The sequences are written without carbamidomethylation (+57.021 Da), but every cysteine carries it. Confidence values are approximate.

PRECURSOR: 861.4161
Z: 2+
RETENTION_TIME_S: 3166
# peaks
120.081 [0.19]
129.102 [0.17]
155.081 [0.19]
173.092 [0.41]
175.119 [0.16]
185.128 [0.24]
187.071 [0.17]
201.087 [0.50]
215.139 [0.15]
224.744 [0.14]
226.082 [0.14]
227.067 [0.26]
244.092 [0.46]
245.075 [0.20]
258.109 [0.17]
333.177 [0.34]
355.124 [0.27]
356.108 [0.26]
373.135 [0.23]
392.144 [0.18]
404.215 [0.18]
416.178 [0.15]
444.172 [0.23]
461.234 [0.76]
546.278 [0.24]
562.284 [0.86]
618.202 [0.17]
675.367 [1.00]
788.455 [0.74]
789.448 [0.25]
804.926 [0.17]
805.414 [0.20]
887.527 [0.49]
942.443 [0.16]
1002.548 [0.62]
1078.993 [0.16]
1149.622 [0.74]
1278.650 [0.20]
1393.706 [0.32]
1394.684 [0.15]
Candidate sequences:
#1 AEQDEFDVILTGAGEK (very high)
Mass error: +1.2 ppm | Cleavages seen: 12 of 15 | Protein's organism: Streptomyces peucetius | Measured neutral mass: 1720.818 Da | Specificity: one end was not made by the enzyme | Order taken from the database: A1-E2, G14-K16
Labelled peaks: 333.177 y3, 404.215 y4, 461.234 y5, 562.284 y6, 675.367 y7, 788.455 y8, 887.527 y9, 1002.548 y10, 1149.622 y11, 1278.650 y12, 1393.706 y13, 201.087 b2, 444.172 b4, 129.102 y1-H2O, 173.092 a2, 416.178 a4, 187.071 int(GE), 215.139 int(LT), 227.067 int(DE-H2O), 244.092 int(QD), 245.075 int(DE), 258.109 int(EQ), 355.124 int(EQD-H2O), 373.135 int(EQD), 392.144 int(DEF), 120.081 F immonium

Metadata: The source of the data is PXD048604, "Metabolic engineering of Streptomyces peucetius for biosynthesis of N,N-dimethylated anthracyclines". Biological source: Streptomyces peucetius subsp. caesius. Protein digestion was performed with trypsin. Note that the data were acquired on Q Exactive HF with HCD fragmentation.